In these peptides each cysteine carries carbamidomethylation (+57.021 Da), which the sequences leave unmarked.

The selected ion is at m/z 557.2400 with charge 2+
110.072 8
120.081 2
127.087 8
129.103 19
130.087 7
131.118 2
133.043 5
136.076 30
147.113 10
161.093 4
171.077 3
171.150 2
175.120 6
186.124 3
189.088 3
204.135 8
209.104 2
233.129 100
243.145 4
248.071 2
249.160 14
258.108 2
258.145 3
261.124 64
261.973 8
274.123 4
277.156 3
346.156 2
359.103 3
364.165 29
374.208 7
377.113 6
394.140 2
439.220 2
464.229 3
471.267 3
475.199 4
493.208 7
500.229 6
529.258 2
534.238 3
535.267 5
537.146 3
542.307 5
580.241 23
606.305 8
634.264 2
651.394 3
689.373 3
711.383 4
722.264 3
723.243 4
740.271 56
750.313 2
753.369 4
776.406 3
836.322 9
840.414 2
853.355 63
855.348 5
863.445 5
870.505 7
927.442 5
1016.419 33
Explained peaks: y1 +K = 147.113; y2 +G = 204.135; y3 +C = 364.165; y4 +E = 493.208; y5 +S = 580.241; y6 +C = 740.271; y7 +I = 853.355; y8 +Y = 1016.419; b2 +PY = 261.124; b3 +I = 374.208; b4 +C = 534.238; b6 +SE = 750.313; y1-H2O = 129.103; y1-NH3 = 130.087; y2-H2O = 186.124; y3-H2O = 346.156; y4-H2O = 475.199; y6-H2O = 722.264; y6-NH3 = 723.243; y7-NH3 = 836.322; a2 = 233.129; internal-CS = 248.071; internal-YI-CO = 249.160; internal-IC = 274.123; internal-YI = 277.156; internal-CSE-H2O = 359.103; internal-CSE = 377.113; internal-CSEC = 537.146; imm C(cam) = 133.043; imm Y = 136.076
Possible peptides:
1. PYICSECGK | 0.99
Modified residues: only the fixed ones | Chemical formula: C46H72N12O16S2 | Explained intensity: 79% | Bonds covered: 8 of 8 | Measured neutral mass: 1112.465 Da | Residues the ladder does not order: none

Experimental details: The material is from Homo sapiens. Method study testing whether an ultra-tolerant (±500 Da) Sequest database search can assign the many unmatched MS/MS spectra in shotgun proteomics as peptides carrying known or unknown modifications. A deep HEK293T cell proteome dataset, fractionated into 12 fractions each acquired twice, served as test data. The sample: strain: HEK293T; material: cells; method: Q Exactive, data-dependent MS/MS. Cleavage enzyme: trypsin. Tandem mass spectra were obtained by HCD.